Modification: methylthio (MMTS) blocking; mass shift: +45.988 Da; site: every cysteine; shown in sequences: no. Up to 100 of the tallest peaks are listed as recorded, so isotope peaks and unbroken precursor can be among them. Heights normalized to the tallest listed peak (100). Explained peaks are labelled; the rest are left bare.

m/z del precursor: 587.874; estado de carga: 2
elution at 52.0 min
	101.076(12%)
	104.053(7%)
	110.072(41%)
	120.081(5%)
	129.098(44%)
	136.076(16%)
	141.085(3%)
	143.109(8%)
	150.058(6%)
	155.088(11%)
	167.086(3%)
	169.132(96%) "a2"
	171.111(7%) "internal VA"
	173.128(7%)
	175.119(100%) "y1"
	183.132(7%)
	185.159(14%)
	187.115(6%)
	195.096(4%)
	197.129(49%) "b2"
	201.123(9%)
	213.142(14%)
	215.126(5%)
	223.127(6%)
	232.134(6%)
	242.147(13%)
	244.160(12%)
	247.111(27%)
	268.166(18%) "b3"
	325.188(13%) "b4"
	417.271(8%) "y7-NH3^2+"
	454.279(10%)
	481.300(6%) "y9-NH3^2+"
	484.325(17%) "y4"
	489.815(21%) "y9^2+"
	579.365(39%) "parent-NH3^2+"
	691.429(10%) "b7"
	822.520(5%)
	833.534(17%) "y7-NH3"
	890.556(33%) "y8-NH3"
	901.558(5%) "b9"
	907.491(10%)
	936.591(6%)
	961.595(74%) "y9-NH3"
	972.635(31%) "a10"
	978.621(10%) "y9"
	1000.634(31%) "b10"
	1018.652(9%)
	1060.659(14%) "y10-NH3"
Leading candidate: PVAGPIRPIVR [0.99]
Formula: C54H95N17O12
Theoretical neutral mass: 1173.7346 Da
Intensity explained: 65%
Protein's organism: Gallus gallus
Order not shown by the fragments: P1-V2, P5-R7, P8-I9

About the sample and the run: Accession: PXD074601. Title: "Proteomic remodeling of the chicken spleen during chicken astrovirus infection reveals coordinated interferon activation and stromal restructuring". organism=Gallus gallus. Spleen homogenized in SDS buffer, FASP digestion with trypsin/LysC after TCEP reduction and MMTS alkylation; nanoAcquity UPLC RP-18 160 min gradient, Q Exactive, data-dependent top-12 MS/MS, label-free quantification. Conditions of this sample: strain: specific-pathogen-free White Leghorn; material: spleen; time: 4 days post-infection. Protease for the digest: trypsin. The instrument was Q Exactive.